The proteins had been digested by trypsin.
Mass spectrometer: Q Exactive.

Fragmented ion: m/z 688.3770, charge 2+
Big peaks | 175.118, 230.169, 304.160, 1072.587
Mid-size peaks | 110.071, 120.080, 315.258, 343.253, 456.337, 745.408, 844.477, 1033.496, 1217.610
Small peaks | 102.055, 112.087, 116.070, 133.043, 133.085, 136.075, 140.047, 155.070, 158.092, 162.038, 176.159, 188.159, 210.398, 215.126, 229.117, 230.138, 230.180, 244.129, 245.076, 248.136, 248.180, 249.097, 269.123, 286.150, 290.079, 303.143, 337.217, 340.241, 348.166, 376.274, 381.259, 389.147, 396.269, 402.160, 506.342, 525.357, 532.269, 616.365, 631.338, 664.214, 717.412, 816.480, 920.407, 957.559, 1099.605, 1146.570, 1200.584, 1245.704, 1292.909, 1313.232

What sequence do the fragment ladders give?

The precursor, m/z 688.3770 with charge state 2+, has neutral mass 1374.739 Da.

Here is the y series, read from the C-terminus and starting from water plus a proton (19.018):
y1 175.118: +156.100 = R
y2 304.160: +129.042 = E
y4 532.269: +228.109 = a gap that fits D + L/I, or E + V, or M + P (order open)
y5 631.338: +99.069 = V
y7 920.407: +289.069 = a gap that fits C(+57.02) + E (order open)
y8 1033.496: +113.089 = L/I
The gap from the last y ion to the whole peptide (MH+) is 342.25, which corresponds to L/I with the terminal +229.16

Stepping through the b ions from the N-terminus, beginning from a proton (1.007):
b1 343.253: +342.246 = L/I with the terminal +229.16
b2 456.337: +113.084 = L/I
b3 616.365: +160.028 = C(+57.02)
b4 745.408: +129.043 = E
b5 844.477: +99.069 = V
b6 957.559: +113.082 = L/I
b7 1072.587: +115.028 = D
MH+ less water exceeds the last b ion by 285.15, corresponding to a gap that fits E + R, or V + W (order open)

The matching peptide is (tmt)-LLC(cam)EVLDER; 1374.738 Da is its calculated mass. Note that the steps do not separate L from I.

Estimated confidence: very strong, 99%
Labelled peaks:
| m/z | ion |
|---|---|
| 102.06 | imm. E |
| 112.09 | imm. R-NH3 |
| 133.04 | imm. C(cam) |
| 158.09 | y1-NH3 |
| 175.12 | y1 |
| 229.12 | int(EV) |
| 230.17 | whole tag |
| 245.08 | int(DE) |
| 286.15 | y2-H2O |
| 290.08 | int(C(cam)E) |
| 304.16 | y2 |
| 315.26 | a1 |
| 343.25 | b1 |
| 389.15 | int(C(cam)EV) |
| 402.16 | y3-NH3 |
| 456.34 | b2 |
| 532.27 | y4 |
| 616.37 | b3 |
| 631.34 | y5 |
| 717.41 | a4 |
| 745.41 | b4 |
| 816.48 | a5 |
| 844.48 | b5 |
| 920.41 | y7 |
| 957.56 | b6 |
| 1033.50 | y8 |
| 1072.59 | b7 |